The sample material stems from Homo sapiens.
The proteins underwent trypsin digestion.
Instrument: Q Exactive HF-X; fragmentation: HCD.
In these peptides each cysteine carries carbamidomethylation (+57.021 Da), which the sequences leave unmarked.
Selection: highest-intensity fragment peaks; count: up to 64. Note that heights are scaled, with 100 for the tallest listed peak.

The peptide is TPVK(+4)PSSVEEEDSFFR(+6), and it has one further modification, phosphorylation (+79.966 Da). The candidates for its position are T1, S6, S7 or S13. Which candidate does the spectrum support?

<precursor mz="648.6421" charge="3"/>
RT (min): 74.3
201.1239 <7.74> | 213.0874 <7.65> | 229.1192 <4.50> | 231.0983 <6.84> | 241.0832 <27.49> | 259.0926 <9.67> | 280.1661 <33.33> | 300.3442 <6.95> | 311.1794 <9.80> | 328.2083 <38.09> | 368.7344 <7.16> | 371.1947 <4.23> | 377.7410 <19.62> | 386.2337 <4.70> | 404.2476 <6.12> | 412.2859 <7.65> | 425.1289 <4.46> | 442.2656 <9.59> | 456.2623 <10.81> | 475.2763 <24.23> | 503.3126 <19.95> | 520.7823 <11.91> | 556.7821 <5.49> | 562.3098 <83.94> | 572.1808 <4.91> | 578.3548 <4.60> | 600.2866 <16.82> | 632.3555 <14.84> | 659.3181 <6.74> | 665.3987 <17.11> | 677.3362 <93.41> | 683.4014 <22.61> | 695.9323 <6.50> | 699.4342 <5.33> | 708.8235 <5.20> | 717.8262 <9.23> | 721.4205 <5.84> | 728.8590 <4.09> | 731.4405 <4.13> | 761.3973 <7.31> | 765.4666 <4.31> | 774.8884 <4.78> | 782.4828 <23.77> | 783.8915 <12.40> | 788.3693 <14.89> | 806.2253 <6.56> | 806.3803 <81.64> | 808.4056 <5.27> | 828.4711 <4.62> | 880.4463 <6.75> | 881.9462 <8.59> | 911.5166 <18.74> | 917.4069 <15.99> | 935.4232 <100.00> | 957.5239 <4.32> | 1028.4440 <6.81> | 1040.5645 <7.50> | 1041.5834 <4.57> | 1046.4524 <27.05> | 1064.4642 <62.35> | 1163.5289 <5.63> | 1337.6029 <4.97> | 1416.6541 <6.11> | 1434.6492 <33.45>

Looking at y12 2+ at 717.8262, y13 2+ at 783.8915 and y12 at 1434.6492, the match is with T1, not with S6. With the modification on T1 there is a fit to y12 2+ at 717.8262, y13 2+ at 783.8915 and y12 at 1434.6492; with it on S7 there is not. Compatible with y4 at 562.3098, y5 at 677.3362 and y7 at 935.4232: T1. Not compatible: S13. Site: T1. Peptide: T(ph)PVK(+4)PSSVEEEDSFFR(+6).

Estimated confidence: 0.99
Peaks accounted for: int. VE-CO = 201.1239, int. VE = 229.1192, int. EE-CO = 231.0983, int. EE-H2O = 241.0832, int. EE = 259.0926, b3-H3PO4 = 280.1661, y2-NH3 = 311.1794, y2 = 328.2083, int. PSSV = 371.1947, int. K(+4)PSS = 404.2476, b4-H3PO4 = 412.2859, b9-H3PO4 2+ = 456.2623, y3 = 475.2763, b10-H3PO4 2+ = 520.7823, y4 = 562.3098, y5-H2O = 659.3181, y5 = 677.3362, b7-H3PO4 = 683.4014, y12-H2O 2+ = 708.8235, y12 2+ = 717.8262, y13-H2O 2+ = 774.8884, y13 2+ = 783.8915, y6-H2O = 788.3693, y6 = 806.3803, b8 = 880.4463, y15 2+ = 881.9462, b9-H3PO4 = 911.5166, y7-H2O = 917.4069, y7 = 935.4232, b10-H3PO4 = 1040.5645, y8-H2O = 1046.4524, y8 = 1064.4642, y9 = 1163.5289, y11 = 1337.6029, y12-H2O = 1416.6541, y12 = 1434.6492